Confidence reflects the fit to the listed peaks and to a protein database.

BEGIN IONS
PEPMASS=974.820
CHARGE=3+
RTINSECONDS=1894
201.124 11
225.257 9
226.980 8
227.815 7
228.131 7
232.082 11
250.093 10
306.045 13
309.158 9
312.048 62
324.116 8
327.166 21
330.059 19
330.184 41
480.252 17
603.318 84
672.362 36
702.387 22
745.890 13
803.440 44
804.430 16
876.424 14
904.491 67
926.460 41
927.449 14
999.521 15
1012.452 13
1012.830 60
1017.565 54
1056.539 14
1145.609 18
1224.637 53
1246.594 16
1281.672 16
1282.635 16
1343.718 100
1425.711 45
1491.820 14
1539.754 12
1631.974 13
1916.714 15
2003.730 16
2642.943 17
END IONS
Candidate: EISGFNANANVEWFPTQLTTVGVNASR
Reliability: probable, 90%
Modified residues: none
Formula: C129H196N36O42
Calculated mass: 2921.4308 Da
Bond coverage: 9 of 26
Organism: Caulobacter vibrioides
Stretches of unproven order: E1-E12, P15-T16, G22-R27
Matched peaks:
m/z 603.318: y6
m/z 702.387: y7
m/z 803.440: y8
m/z 904.491: y9
m/z 1017.565: y10
m/z 1145.609: y11
m/z 1343.718: y13
m/z 672.362: y13++
m/z 745.890: y14++
m/z 1246.594: b12
m/z 201.124: int. IS
m/z 327.166: int. PTQ

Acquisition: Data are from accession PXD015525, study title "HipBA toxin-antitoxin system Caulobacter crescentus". The sample analysed here came from Caulobacter vibrioides NA1000. enzyme=trypsin. Precursors were fragmented using HCD; instrument: Q Exactive.